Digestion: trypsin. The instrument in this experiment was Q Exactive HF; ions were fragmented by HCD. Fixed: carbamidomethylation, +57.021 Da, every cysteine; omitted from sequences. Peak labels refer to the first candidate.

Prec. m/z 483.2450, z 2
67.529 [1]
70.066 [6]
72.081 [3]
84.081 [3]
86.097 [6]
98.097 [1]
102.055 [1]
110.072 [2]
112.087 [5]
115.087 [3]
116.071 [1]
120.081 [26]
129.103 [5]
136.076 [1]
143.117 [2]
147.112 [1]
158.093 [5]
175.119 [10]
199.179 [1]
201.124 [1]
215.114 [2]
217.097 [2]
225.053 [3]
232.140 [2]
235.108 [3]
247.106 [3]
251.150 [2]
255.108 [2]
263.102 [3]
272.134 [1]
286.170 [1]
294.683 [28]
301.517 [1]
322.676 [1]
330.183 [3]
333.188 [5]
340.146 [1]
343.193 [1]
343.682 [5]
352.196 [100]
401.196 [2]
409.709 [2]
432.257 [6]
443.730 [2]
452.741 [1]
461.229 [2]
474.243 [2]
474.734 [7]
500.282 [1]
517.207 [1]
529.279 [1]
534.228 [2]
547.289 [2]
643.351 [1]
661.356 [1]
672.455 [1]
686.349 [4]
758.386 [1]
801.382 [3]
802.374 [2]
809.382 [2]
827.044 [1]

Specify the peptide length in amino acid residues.
8 residues.

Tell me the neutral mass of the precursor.
Using (m/z − 1.00728) × 2, the mass is 964.475 Da.

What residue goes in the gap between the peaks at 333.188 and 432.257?
A residue mass of 99.068, that of valine (V), matches the observed gap of 99.069.

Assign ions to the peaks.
{"175.119": "y1 +R", "232.140": "y2 +G", "333.188": "y3 +T", "432.257": "y4 +V", "294.683": "y5²⁺ +R", "352.196": "y6²⁺ +D", "409.709": "y7²⁺ +D", "263.102": "b2 +FD", "534.228": "b4 +DR", "158.093": "y1-NH3", "215.114": "y2-NH3", "286.170": "y5-NH3²⁺", "343.193": "y6-H2O²⁺", "343.682": "y6-NH3²⁺", "801.382": "y7-NH3", "401.196": "y7-NH3²⁺", "517.207": "b4-NH3", "235.108": "a2", "474.243": "precursor-H2O²⁺", "474.734": "precursor-NH3²⁺", "201.124": "int VT", "272.134": "int DR", "72.081": "immonium V", "112.087": "immonium R-NH3", "120.081": "immonium F"}

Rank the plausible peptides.
FDDRVTGR
Confidence: 0.99

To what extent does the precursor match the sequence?
Taking 483.2436 as the calculated m/z, the error equals +2.9 ppm.

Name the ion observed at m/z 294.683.
The peak at m/z 294.683 is assigned to y5²⁺, which represents the last 5 residues (RVTGR), charge 2+.

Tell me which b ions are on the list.
b2 and b4.